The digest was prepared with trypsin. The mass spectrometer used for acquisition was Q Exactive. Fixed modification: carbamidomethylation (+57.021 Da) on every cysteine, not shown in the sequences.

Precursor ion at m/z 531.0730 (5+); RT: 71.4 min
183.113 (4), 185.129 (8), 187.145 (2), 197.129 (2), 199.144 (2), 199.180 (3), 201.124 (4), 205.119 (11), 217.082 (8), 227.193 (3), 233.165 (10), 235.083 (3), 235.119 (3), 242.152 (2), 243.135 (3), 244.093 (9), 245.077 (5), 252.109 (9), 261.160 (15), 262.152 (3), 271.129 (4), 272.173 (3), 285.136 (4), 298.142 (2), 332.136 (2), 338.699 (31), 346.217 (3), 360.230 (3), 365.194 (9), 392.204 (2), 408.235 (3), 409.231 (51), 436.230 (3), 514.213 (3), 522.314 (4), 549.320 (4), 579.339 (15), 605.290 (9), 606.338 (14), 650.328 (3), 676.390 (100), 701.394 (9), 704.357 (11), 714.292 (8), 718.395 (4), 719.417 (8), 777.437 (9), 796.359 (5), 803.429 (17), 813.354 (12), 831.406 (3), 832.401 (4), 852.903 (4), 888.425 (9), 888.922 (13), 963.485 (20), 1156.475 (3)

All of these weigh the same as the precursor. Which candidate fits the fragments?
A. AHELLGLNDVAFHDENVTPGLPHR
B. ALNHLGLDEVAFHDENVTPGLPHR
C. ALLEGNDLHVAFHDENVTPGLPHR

Option B, ALNHLGLDEVAFHDENVTPGLPHR. Matched b and y ions by option: 10 for A, 15 for B and 11 for C.

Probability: 0.99
Peak labels:
int VT-H2O	183.113
b2	185.129
int VT	201.124
y3²⁺	205.119
int DE-CO	217.082
int PH	235.119
int EN	244.093
int DE	245.077
int NH	252.109
int FH	285.136
y6²⁺	338.699
int LNH	365.194
y3-NH3	392.204
a4	408.235
y3	409.231
b4	436.230
y4	522.314
b5	549.320
y5	579.339
b6	606.338
y6	676.390
b7	719.417
y7	777.437
b15²⁺	831.406
b16²⁺	888.425
b16²⁺ isotope	888.922
b9	963.485